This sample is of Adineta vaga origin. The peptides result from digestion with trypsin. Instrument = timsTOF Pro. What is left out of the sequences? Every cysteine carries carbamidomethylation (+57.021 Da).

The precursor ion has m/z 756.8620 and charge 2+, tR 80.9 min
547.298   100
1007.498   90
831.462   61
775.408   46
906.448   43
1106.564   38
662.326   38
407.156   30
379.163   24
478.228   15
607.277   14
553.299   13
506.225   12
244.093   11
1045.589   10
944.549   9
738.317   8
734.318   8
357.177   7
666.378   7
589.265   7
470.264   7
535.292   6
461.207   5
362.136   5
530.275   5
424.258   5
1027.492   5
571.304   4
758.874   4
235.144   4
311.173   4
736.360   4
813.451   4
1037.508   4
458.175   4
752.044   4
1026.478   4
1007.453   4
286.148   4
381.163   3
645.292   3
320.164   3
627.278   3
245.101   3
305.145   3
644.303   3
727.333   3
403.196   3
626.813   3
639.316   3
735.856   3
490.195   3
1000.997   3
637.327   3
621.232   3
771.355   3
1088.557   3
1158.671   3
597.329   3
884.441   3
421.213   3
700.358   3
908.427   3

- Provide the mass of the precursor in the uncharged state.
  By the relation M = (m/z − 1.00728) × 2, M is 1511.709 Da.

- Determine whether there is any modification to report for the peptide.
  No, none to report.

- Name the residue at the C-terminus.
  Arginine, i.e. R.

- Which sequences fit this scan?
  DAGYVTMLDPFQR - 99%

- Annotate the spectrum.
  547.298	y4+
662.326	y5+
775.408	y6+
906.448	y7+
1007.498	y8+
1106.564	y9+
244.093	b3+
407.156	b4+
506.225	b5+
607.277	b6+
738.317	b7+
286.148	y2-NH3+
530.275	y4-NH3+
645.292	y5-NH3+
1088.557	y9-H2O+
626.813	y10-NH3++
589.265	b6-H2O+
379.163	a4+
478.228	a5+
461.207	int TMLD

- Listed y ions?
  y4, y5, y6, y7, y8 and y9.

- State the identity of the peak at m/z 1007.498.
  At m/z 1007.498: y8+, corresponding to the last 8 residues (TMLDPFQR), charge 1+.

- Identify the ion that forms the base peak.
  The annotation at m/z 547.298 is y4+, which stands for the last 4 residues (PFQR), charge 1+.

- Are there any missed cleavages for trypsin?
  Zero.